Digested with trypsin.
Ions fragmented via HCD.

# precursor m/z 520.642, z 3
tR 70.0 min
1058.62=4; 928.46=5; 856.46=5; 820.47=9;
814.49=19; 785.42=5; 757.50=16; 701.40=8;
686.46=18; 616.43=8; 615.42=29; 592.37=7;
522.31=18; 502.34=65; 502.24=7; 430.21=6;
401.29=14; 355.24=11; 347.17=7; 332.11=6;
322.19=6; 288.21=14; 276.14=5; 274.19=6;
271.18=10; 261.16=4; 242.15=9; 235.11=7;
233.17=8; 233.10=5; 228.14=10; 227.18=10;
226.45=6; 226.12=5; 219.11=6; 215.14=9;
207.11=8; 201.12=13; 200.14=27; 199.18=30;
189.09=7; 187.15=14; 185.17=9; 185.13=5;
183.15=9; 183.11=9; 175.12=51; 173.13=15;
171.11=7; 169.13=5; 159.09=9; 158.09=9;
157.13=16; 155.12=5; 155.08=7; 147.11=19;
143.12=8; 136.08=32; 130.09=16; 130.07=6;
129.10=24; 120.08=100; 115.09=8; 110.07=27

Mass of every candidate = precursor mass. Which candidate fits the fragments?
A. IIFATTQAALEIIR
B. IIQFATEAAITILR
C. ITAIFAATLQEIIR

Choice B (IIQFATEAAITILR). The number of matched b and y ions is 4 for A, 10 for B and 4 for C.

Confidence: confident
Assignments:
  120.08 imm F
  157.13 int AI-28
  158.09 y1-17
  175.12 y1
  185.13 int AI
  187.15 int IT-28
  199.18 a2
  215.14 int IT
  219.11 int FA
  227.18 b2
  242.15 int IQ
  271.18 y2-17
  276.14 int QF
  288.21 y2
  347.17 int QFA
  355.24 b3
  401.29 y3
  502.34 y4
  615.42 y5
  686.46 y6
  757.50 y7
  785.42 b7-18
  856.46 b8-18
  1058.62 y10